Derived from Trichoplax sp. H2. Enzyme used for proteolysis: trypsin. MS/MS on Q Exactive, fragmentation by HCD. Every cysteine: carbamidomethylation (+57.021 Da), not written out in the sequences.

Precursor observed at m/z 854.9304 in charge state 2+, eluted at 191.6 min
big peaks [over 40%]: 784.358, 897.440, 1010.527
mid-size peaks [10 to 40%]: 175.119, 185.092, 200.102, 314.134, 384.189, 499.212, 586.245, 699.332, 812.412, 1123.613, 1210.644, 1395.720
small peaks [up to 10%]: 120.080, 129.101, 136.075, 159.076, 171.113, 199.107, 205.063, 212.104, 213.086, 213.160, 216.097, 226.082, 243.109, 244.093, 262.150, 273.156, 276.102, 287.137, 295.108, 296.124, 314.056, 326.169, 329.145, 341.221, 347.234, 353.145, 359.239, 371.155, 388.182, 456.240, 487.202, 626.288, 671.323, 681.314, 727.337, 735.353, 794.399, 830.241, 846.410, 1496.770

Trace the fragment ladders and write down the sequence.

The precursor m/z of 854.9304 at charge 2+ translates to a neutral mass of 1707.846 Da.

y series from the C-terminal end, starting value H2O + H+ (19.018):
y1 175.119: +156.101 = R
y2 262.150: +87.031 = S
y? 626.288: +364.138 = a gap, left open
y? 727.337: +101.049 = T
y? 784.358: +57.021 = G
y? 897.440: +113.082 = L/I
y? 1010.527: +113.087 = L/I
y? 1123.613: +113.086 = L/I
y? 1210.644: +87.031 = S
y? 1395.720: +185.076 = a gap that could be A + N, or G + Q
y? 1496.770: +101.050 = T
From the final y ion to the whole peptide (MH+): 212.08 = a gap that could be D + P

b ions: N-terminus first, starting mass one proton (1.007):
b2 213.086: +212.079 = a gap that could be D + P
b3 314.134: +101.048 = T
b4 371.155: +57.021 = G
b5 499.212: +128.057 = Q
b6 586.245: +87.033 = S
b7 699.332: +113.087 = L/I
b8 812.412: +113.080 = L/I

From these steps alone: [212.079 Da]TGQSLLLGT[364.138 Da]SR. Leu and Ile weigh the same, so both are written L.

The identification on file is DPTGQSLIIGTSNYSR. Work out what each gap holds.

The gap of 212.079 is DP, calculated 212.080.
The gap of 364.138 is SNY, calculated 364.138.
Total: 1707.843 Da calculated, 1707.846 Da from the precursor.

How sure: 99%
Labelled peaks:
y8 897.440
y7 784.358
y9 1010.527
y11 1210.644
internal PTGQ 384.189
b7 699.332
a2 185.092
b3 314.134
y10 1123.613
b5 499.212
b6 586.245
y13 1395.720
b8 812.412
y1 175.119
b4-H2O 353.145
b7-H2O 681.314
internal PT 199.107
b2 213.086
y5 626.288
y6 727.337
b3-H2O 296.124
y14 1496.770
b8-H2O 794.399
b4 371.155
internal TG 159.076
immonium Y 136.075
internal QS 216.097
prec-NH3²⁺ 846.410
internal TGQ 287.137
y2 262.150
internal IG 171.113